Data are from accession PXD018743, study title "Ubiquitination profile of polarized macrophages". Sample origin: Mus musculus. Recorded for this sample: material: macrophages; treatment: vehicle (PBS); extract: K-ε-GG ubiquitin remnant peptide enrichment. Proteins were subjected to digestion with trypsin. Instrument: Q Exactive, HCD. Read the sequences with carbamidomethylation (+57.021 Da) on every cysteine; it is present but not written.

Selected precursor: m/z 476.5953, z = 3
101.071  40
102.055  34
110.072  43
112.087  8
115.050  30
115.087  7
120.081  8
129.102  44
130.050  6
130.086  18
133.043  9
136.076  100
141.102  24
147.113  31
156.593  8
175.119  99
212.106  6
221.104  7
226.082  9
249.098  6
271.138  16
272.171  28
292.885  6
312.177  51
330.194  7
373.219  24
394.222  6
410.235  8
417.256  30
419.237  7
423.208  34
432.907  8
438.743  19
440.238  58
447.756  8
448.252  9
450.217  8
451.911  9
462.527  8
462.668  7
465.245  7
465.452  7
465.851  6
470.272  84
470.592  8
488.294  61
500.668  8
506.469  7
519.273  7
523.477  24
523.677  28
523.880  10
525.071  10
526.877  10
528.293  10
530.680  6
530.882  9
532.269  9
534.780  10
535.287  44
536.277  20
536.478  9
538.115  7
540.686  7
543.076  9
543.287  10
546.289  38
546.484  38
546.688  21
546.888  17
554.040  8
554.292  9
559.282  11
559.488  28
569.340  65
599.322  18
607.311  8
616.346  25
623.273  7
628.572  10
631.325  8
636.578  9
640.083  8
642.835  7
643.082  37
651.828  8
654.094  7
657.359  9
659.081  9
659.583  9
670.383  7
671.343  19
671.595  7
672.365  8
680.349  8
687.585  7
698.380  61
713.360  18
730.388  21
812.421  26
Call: ARLEVENQAK(+114.04)R
Conf.: secure
Modified residues: a diglycine remnant of ubiquitin on K10
Elemental formula: C58H102N22O20
Monoisotopic mass: 1426.7641 Da
Explained intensity: 32%
Protein's organism: Mus musculus
Precursor neutral mass: 1426.764 Da
Order not shown by the fragments: A1-E4
Annotated peaks: Q immonium = 101.07; E immonium = 102.06; R-NH3 immonium = 112.09; y1 = 175.12; y2 = 417.26; b4 = 470.27; precursor-H2O^3 = 470.59; y3 = 488.29; b5 = 569.34; y4-NH3 = 599.32; y4 = 616.35; a6 = 670.38; b6 = 698.38; y5-NH3 = 713.36; y5 = 730.39; b7 = 812.42